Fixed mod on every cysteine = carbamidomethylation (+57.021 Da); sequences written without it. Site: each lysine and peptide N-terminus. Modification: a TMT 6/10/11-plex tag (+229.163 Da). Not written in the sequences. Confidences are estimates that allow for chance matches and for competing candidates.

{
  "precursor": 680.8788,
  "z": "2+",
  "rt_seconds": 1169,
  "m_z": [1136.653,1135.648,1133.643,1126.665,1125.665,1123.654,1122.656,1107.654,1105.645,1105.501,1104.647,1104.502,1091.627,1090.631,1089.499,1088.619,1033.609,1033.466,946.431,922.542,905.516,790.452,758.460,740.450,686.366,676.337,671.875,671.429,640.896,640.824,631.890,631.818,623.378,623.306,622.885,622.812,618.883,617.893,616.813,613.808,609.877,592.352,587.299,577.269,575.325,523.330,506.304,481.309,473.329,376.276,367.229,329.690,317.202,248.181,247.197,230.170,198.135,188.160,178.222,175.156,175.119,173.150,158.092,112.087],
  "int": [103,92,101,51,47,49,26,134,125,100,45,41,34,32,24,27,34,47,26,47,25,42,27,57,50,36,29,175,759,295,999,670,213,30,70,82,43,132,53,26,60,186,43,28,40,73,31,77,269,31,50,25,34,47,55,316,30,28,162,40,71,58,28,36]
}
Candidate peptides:
1. HRS[Phospho]PTPK, probability 99%
PTMs: phosphorylation on S3; Chemical formula: C51[13C]8H100N15[15N]2O17P; Share of listed intensity explained: 34%; Bond coverage: 5 of 6; Order taken from the database: P4-T5
Fragment matches: 376.276: y(1), 473.329: y(2), 671.429: y(4), 367.229: b(1), 523.330: b(2), 740.450: y(5)-98, 506.304: b(2)-17, 592.352: b(3)-98, 790.452: b(5)-98, 631.890: precursor-98^2, 671.875: precursor-18^2, 112.087: R-17 immonium, 230.170: tag ion

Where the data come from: Species: Mus musculus. Lysis, trypsin digestion, TMT labelling, pooling, Fe-NTA phosphopeptide enrichment; nanoLC C18 180 min gradient on Orbitrap Fusion Lumos, DDA with HCD MS2 in Orbitrap. Sample details: strain: mouse embryonic fibroblasts; material: cells; medium: 25 mM glucose medium; extract: Fe-NTA phosphopeptide enrichment; mixed genotypes: IRE1 knockout and IRE1 knockout with IRE1-HA re-expression. Enzymatic digestion was performed using trypsin. How were the spectra acquired? On Orbitrap Fusion Lumos, using HCD.